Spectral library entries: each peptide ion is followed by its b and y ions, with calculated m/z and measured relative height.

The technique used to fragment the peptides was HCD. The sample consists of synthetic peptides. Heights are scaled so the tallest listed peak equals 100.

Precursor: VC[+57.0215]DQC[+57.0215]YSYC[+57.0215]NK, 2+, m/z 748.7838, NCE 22
147.113	7	y1+
260.106	75	b2+
261.156	18	y2+
375.133	26	b3+
421.186	32	y3+
503.192	19	b4+
584.250	24	y4+
619.234	3	y9++
663.223	16	b5+
671.282	52	y5+
699.250	79	y10++
826.286	16	b6+
834.345	39	y6+
913.318	6	b7+
994.376	42	y7+
1076.381	8	b8+
1122.434	24	y8+
1236.412	6	b9+
1237.461	100	y9+
1350.455	3	b10+
1397.492	4	y10+

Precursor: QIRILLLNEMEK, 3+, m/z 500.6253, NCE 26
147.113	11	y1+
242.150	1	b2+
256.171	3	b4++
276.155	9	y2+
312.713	13	b5++
325.644	4	y5++
369.255	33	b6++
382.186	11	y6++
398.251	3	b3+
407.196	16	y3+
438.728	4	y7++
511.335	18	b4+
536.238	18	y4+
547.340	1	b9++
624.419	50	b5+
629.863	13	y10++
650.281	100	y5+
677.382	3	b11++
686.405	7	y11++
737.503	64	b6+
763.365	74	y6+
850.587	8	b7+
876.450	25	y7+
989.534	1	y8+

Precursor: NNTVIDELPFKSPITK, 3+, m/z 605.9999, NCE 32
147.113	23	y1+
229.093	74	b2+
248.160	41	y2+
330.141	20	b3+
361.245	2	y3+
410.750	2	y7++
458.297	29	y4+
459.276	65	y8++
515.818	25	y9++
545.329	28	y5+
580.340	16	y10++
637.853	42	y11++
673.424	14	y6+
694.395	83	y12++
743.929	28	y13++
794.453	17	y14++
820.493	13	y7+
851.475	3	y15++
917.545	100	y8+
1030.630	8	y9+
1159.672	4	y10+
1274.699	10	y11+
1387.783	4	y12+

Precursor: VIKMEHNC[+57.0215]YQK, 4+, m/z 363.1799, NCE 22
147.113	5	y1+
213.160	3	b2+
275.171	2	y2+
356.658	2	y5++
369.702	2	b6++
413.187	15	y9+++
425.187	4	y6++
426.723	3	b7++
438.235	4	y3+
450.881	100	y10+++
489.709	3	y7++
506.739	4	b8++
555.229	34	y8++
598.265	3	y4+
619.276	23	y9++
712.308	3	y5+

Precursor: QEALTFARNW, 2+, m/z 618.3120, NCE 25
205.097	17	y1+
258.108	25	b2+
319.140	5	y2+
329.146	21	b3+
397.701	5	y6++
442.230	9	b4+
454.243	3	y7++
475.241	14	y3+
489.761	1	y8++
516.267	8	b9++
543.277	3	b5+
546.278	32	y4+
690.346	6	b6+
693.347	64	y5+
794.394	100	y6+
907.478	29	y7+
917.484	3	b8+
978.516	53	y8+
1031.527	5	b9+
1107.558	6	y9+

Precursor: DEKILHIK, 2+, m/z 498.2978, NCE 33
147.113	100	y1+
245.077	19	b2+
260.197	48	y2+
368.703	24	b6++
373.172	11	b3+
376.263	33	y6++
397.256	57	y3+
440.784	25	y7++
486.256	29	b4+
510.340	71	y4+
599.340	16	b5+
623.424	88	y5+
736.399	60	b6+
751.519	39	y6+
849.483	19	b7+

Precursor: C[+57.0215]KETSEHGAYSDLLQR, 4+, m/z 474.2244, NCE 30
175.119	18	y1+
208.634	9	y3++
265.176	4	y4++
289.133	7	b2+
303.178	85	y2+
416.262	100	y3+
418.175	6	b3+
436.682	5	b7++
465.193	14	b8++
500.711	33	b9++
519.223	1	b4+
529.346	20	y4+
582.243	26	b10++
625.759	10	b11++
644.373	7	y5+
683.272	96	b12++
735.298	1	b6+
739.814	10	b13++
872.357	5	b7+
1000.415	4	b9+